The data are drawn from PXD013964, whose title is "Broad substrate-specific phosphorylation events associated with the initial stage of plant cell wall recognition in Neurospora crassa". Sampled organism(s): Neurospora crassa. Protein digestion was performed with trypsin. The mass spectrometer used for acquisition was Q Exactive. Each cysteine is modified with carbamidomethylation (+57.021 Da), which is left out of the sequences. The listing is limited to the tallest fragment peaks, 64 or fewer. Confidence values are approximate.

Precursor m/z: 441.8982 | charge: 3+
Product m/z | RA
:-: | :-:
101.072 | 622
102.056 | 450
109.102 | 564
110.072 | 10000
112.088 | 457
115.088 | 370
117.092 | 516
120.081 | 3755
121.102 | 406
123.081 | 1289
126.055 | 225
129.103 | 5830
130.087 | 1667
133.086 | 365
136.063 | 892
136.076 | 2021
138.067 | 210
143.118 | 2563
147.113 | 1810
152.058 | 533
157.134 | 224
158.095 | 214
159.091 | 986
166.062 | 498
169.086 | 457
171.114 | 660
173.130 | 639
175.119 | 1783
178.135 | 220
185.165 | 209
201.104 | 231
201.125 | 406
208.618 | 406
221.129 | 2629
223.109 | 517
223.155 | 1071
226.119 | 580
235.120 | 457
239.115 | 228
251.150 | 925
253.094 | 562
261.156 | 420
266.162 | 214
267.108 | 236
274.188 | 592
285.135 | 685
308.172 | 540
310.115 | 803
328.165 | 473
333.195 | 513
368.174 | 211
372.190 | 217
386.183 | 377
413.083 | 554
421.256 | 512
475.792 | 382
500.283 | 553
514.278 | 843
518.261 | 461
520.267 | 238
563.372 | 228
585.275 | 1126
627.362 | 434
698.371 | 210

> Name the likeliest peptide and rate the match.
TFHLGLHEQNK
Estimated confidence: high, 99%
Lower-ranked matches: none in contention

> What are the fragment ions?
- 101.072: immonium Q
- 102.056: immonium E
- 110.072: immonium H
- 120.081: immonium F
- 129.103: y(1)-H2O
- 130.087: y(1)-NH3
- 147.113: y(1)
- 221.129: a(2)
- 261.156: y(2)
- 308.172: internal HLG
- 328.165: y(5)^2+
- 368.174: b(3)-H2O
- 372.190: y(3)-NH3
- 386.183: b(3)
- 421.256: internal HLGL
- 518.261: y(4)

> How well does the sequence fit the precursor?
Taking 441.8983 as the calculated m/z, the error equals -0.3 ppm.